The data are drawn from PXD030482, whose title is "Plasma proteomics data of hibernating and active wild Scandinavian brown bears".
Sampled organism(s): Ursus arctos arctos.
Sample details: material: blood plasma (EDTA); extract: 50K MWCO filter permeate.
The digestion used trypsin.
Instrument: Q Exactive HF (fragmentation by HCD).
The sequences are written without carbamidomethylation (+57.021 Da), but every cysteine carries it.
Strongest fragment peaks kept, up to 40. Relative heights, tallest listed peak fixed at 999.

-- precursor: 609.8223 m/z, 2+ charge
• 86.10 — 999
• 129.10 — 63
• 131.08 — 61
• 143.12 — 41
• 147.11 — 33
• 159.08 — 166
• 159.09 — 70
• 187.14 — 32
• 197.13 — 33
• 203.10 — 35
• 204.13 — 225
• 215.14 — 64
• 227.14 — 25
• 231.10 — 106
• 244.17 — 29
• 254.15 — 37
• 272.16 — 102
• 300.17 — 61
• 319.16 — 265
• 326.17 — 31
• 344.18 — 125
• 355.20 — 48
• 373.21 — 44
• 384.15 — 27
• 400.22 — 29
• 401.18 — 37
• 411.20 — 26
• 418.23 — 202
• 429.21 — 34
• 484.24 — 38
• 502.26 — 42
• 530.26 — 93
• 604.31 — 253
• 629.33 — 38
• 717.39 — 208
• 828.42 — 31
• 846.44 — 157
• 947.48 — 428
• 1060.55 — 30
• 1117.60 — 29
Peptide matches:
#1 TGITELWVDGK: almost certain, 99%
Mods: none
Chemical formula: C55H87N13O18
Error: +0.7 ppm
Matched intensity: 95%
Cleavages seen: 10 of 10
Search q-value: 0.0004
Order not fixed by the main ion series: none
Peak assignments: 147.11: y1; 204.13: y2; 319.16: y3; 418.23: y4; 604.31: y5; 717.39: y6; 846.44: y7; 947.48: y8; 1117.60: y10; 159.08: b2; 272.16: b3; 373.21: b4; 129.10: y1-H2O; 400.22: y4-H2O; 828.42: y7-H2O; 254.15: b3-H2O; 355.20: b4-H2O; 484.24: b5-H2O; 131.08: a2; 244.17: a3; 187.14: internal IT-CO; 197.13: internal IT-H2O; 203.10: internal TE-CO; 215.14: internal IT; 231.10: internal TE; 300.17: internal LW; 326.17: internal ITE-H2O; 344.18: internal ITE; 401.18: internal WVD; 411.20: internal ELW-H2O; 429.21: internal ELW; 530.26: internal TELW; 86.10: imm. L/I; 159.09: imm. W